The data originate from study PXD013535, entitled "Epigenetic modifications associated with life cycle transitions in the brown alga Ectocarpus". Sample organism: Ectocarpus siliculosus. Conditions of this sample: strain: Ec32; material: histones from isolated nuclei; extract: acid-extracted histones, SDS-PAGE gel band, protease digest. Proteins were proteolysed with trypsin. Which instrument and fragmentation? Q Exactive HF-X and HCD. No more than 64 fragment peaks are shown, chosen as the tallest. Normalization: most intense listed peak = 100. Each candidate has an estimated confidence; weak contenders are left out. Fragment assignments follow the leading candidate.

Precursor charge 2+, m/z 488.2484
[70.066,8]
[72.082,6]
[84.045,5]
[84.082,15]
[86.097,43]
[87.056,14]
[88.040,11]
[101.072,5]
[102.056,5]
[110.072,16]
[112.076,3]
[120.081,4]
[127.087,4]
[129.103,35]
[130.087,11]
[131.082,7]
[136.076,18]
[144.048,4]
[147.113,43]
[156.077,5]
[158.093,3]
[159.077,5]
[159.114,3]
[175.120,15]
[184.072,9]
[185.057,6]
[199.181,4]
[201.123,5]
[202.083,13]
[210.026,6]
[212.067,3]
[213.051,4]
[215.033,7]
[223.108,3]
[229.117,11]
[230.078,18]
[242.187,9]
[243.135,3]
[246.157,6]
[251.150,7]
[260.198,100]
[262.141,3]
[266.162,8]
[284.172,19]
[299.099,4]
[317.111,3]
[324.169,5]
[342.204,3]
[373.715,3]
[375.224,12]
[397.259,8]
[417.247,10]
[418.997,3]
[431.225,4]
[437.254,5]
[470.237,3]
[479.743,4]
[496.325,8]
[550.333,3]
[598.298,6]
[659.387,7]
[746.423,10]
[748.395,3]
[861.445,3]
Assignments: 72.082 is immonium V, 84.082 is immonium K-NH3, 86.097 is immonium L/I, 87.056 is a1+, 88.040 is immonium D, 110.072 is immonium H, 129.103 is y1-H2O+, 130.087 is y1-NH3+, 136.076 is immonium Y, 147.113 is y1+, 202.083 is a2+, 212.067 is b2-H2O+, 213.051 is b2-NH3+, 230.078 is b2+, 251.150 is LH internal, 266.162 is y2-H2O+, 284.172 is y2+, 299.099 is b3-H2O+, 317.111 is b3+, 373.715 is y6++, 397.259 is y3+, 431.225 is y7++, 479.743 is precursor-NH3++, 496.325 is y4+, 659.387 is y5+, 746.423 is y6+, 861.445 is y7+
Best candidate: NDSYVLHK
Match probability: 0.99
PTMs: none
Precursor mass error: +0.1 ppm
Explained intensity: 53%
Protein's organism: Ectocarpus siliculosus
Order taken from the database: none